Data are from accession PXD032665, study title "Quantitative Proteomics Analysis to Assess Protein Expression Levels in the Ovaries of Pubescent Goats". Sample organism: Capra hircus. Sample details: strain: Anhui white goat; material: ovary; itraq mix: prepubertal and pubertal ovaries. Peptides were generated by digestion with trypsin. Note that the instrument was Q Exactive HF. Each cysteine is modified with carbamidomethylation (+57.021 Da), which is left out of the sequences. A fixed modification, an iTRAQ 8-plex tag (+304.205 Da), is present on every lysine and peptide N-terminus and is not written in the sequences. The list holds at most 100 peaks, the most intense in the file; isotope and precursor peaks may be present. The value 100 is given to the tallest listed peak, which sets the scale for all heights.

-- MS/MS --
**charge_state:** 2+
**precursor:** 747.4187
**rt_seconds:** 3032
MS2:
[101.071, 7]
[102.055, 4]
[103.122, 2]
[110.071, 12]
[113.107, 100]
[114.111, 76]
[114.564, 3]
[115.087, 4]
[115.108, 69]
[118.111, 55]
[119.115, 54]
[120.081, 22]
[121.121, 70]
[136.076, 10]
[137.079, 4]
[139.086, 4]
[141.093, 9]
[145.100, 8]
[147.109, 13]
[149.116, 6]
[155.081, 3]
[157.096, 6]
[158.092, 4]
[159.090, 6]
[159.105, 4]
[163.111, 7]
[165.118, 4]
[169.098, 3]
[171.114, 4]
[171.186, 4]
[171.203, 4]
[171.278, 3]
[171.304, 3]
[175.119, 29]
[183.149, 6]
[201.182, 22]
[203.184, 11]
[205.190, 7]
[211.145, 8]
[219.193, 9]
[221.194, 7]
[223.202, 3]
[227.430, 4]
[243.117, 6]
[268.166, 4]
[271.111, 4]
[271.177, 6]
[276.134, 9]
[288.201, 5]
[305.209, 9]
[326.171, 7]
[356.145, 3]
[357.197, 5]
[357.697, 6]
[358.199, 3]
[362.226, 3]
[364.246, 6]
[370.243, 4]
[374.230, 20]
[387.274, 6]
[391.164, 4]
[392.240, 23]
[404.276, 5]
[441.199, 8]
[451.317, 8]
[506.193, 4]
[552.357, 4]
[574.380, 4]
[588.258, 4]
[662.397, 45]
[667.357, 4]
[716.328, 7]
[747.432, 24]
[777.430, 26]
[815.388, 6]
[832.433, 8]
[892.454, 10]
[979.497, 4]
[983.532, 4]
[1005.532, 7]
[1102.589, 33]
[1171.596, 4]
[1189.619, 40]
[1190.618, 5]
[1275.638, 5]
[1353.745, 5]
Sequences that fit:
  SPLN[Deamidated]DFQVLR 99%
Monoisotopic mass: 1492.8192 Da
Precursor error: +2.4 ppm
Neutral mass: 1492.823 Da
Residues the ladder does not order: none
Peak identities: 175.119 y1 | 288.201 y2 | 387.274 y3 | 662.397 y5 | 777.430 y6 | 892.454 y7 | 1005.532 y8 | 1102.589 y9 | 392.240 b1 | 832.433 b5 | 979.497 b6 | 158.092 y1-NH3 | 271.177 y2-NH3 | 370.243 y3-NH3 | 1189.619 b8-NH3 | 364.246 a1 | 574.380 a3 | 183.149 internal PL-CO | 211.145 internal PL | 276.134 internal FQ | 326.171 internal PLN[Deamidated] | 391.164 internal DFQ | 441.199 internal PLN[Deamidated]D | 716.328 internal PLN[Deamidated]DFQ | 101.071 imm(Q) | 113.107 reporter ion | 114.111 reporter ion | 115.108 reporter ion | 118.111 reporter ion | 119.115 reporter ion | 121.121 reporter ion | 1190.618 b8-NH3 isotope